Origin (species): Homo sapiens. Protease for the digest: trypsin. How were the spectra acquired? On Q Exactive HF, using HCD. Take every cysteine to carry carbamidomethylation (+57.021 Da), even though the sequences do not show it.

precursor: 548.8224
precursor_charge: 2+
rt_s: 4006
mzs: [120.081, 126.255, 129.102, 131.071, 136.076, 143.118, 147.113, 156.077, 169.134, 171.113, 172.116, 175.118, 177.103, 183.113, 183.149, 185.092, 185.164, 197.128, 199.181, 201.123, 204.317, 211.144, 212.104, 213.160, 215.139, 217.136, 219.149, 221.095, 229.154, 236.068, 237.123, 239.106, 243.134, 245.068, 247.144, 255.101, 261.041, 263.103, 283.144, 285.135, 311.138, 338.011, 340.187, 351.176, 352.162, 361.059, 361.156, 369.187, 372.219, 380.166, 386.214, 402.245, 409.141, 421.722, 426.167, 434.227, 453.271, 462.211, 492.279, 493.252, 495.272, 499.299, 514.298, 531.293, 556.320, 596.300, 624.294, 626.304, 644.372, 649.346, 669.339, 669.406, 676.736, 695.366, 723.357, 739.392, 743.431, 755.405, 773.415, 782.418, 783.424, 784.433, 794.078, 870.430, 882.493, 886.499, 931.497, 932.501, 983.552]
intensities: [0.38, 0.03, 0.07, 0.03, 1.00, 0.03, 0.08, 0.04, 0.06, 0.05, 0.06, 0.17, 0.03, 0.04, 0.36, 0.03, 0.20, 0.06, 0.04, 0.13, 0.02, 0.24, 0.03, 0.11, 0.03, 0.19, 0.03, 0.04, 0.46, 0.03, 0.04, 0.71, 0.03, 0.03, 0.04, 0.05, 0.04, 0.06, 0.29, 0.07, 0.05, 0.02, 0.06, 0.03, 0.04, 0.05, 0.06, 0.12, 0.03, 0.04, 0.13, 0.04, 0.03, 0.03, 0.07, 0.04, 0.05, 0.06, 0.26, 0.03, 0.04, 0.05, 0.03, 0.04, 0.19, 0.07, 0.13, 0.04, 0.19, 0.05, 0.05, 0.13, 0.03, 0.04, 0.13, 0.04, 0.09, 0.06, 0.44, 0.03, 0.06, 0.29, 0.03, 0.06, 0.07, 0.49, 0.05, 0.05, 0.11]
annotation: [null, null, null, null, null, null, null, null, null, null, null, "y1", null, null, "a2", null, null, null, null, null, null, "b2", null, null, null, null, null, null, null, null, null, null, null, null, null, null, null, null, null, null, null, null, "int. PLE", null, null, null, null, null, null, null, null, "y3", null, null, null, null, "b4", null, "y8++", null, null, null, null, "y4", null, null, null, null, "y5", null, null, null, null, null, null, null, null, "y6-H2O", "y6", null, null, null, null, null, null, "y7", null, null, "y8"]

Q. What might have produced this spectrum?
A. LPLELENLR, confident

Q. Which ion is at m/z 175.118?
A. m/z 175.118 is assigned as y1, that is, the last residue (R), charge 1+.

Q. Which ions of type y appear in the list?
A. y1, y3, y4, y5, y6, y7 and y8.

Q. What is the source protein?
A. Choline kinase alpha (CHKA, P35790), residues 282 to 290.